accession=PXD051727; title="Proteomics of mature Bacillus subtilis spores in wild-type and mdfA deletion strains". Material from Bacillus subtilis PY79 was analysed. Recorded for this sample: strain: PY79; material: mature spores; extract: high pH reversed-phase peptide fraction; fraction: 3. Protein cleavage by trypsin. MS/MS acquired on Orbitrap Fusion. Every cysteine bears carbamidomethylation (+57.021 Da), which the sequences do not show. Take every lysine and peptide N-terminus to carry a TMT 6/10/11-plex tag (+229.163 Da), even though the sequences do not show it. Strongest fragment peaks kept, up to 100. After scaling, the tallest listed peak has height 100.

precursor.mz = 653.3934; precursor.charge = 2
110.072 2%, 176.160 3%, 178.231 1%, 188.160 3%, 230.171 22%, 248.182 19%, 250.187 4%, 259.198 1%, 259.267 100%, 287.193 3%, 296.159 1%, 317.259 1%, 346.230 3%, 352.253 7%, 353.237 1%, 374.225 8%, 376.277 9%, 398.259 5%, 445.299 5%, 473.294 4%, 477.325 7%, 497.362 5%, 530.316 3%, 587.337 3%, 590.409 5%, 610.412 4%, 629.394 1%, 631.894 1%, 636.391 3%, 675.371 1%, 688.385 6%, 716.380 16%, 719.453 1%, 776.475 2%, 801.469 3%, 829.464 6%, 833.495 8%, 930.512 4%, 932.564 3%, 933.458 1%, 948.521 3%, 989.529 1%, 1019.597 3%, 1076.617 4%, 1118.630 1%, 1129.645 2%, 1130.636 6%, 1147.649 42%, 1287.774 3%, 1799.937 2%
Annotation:
mz,ion
376.28,y1 +K
477.33,y2 +T
590.41,y3 +I
719.45,y4 +E
776.48,y5 +G
833.50,y6 +G
932.56,y7 +V
1019.60,y8 +S
287.19,b1 +G
374.23,b2 +S
473.29,b3 +V
530.32,b4 +G
587.34,b5 +G
716.38,b6 +E
829.46,b7 +I
930.51,b8 +T
259.20,a1
346.23,a2
445.30,a3
688.39,a6
801.47,a7
230.17,cleaved tag
Peptide call: GSVGGEITK [high, 99%]
Chemical formula: C51[13C]8H102N12[15N]2O18
Mass error: +1.3 ppm
Share of listed intensity explained: 36%
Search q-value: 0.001
Measured neutral mass: 1304.772 Da
Order taken from the database: none